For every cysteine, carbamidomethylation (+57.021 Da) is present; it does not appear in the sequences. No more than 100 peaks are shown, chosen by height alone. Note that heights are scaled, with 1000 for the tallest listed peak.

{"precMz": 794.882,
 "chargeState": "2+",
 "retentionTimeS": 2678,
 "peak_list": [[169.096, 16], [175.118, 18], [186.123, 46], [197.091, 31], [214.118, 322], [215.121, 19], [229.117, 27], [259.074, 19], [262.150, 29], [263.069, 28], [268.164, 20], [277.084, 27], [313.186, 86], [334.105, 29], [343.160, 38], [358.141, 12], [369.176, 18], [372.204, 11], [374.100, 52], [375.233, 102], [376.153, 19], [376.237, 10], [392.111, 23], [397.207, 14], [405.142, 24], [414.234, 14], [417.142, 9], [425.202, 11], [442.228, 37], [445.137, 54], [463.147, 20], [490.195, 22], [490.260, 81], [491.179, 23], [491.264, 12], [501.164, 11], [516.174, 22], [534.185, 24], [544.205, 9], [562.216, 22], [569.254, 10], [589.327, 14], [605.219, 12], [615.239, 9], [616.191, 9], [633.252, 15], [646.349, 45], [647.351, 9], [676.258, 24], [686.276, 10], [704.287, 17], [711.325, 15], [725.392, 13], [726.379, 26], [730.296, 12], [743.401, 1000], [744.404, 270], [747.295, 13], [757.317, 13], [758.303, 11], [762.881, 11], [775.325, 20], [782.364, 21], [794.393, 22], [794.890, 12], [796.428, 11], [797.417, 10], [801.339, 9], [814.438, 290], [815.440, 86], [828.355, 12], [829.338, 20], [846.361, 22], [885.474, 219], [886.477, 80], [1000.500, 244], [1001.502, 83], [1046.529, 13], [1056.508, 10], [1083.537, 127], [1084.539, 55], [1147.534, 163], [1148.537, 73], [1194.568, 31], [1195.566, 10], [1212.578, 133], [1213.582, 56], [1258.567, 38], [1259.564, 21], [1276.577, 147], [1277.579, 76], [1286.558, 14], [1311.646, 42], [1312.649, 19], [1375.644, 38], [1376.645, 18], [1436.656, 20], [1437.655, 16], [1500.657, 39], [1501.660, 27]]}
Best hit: VNVEM[Oxidation]DAAPGVDLSR
P(correct): 0.99
Modified residues: oxidation on M5
Calculated mass: 1587.7563 Da
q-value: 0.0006
Neutral mass: 1587.749 Da
Cleavage: one end was not made by the enzyme
Residues the ladder does not order: V1-N2
Peak annotations:
  169.096 AP internal
  175.118 y1
  186.123 a2
  197.091 b2-NH3
  214.118 b2
  215.121 b2 isotope
  229.117 VE internal
  259.074 EM[Oxidation]-H2O internal
  262.150 y2
  263.069 M[Oxidation]D internal
  277.084 EM[Oxidation] internal
  313.186 b3
  334.105 M[Oxidation]DA internal
  343.160 NVE internal
  358.141 VEM[Oxidation]-H2O internal
  369.176 PGVD internal
  372.204 y7^2
  374.100 EM[Oxidation]D-H2O internal
  375.233 y3
  376.153 VEM[Oxidation] internal
  376.237 y3 isotope
  392.111 EM[Oxidation]D internal
  405.142 M[Oxidation]DAA internal
  414.234 a4
  425.202 b4-NH3
  442.228 b4
  463.147 EM[Oxidation]DA internal
  490.195 NVEM[Oxidation] internal
  490.260 y4
  491.179 VEM[Oxidation]D internal
  491.264 y4 isotope
  589.327 y5
  646.349 y6
  647.351 y6 isotope
  686.276 b6-H2O
  704.287 b6
  711.325 b7-CH4SO
  725.392 y7-H2O
  726.379 y7-NH3
  743.401 y7
  744.404 y7 isotope
  757.317 b7-H2O
  758.303 b7-NH3
  762.881 p-CH4SO^2
  775.325 b7
  782.364 b8-CH4SO
  797.417 y8-NH3
  814.438 y8
  815.440 y8 isotope
  828.355 b8-H2O
  829.338 b8-NH3
  846.361 b8
  885.474 y9
  886.477 y9 isotope
  1000.500 y10
  1001.502 y10 isotope
  1083.537 y11-CH4SO
  1084.539 y11-CH4SO isotope
  1147.534 y11
  1148.537 y11 isotope
  1212.578 y12-CH4SO
  1213.582 y12-CH4SO isotope
  1258.567 y12-H2O
  1259.564 y12-H2O isotope
  1276.577 y12
  1277.579 y12 isotope
  1311.646 y13-CH4SO
  1312.649 y13-CH4SO isotope
  1375.644 y13
  1376.645 y13 isotope

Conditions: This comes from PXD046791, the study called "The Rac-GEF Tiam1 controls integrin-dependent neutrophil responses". This sample is of Mus musculus origin. Experimental condition: material: neutrophils; treatment: fMLP; bait GST-Rac1-G15A; extract: GST-Rac1-G15A pull-down, high-pH reversed-phase fractions. The protease here was trypsin. Mass spectrometer: Orbitrap Fusion Lumos. Fragmentation method: HCD.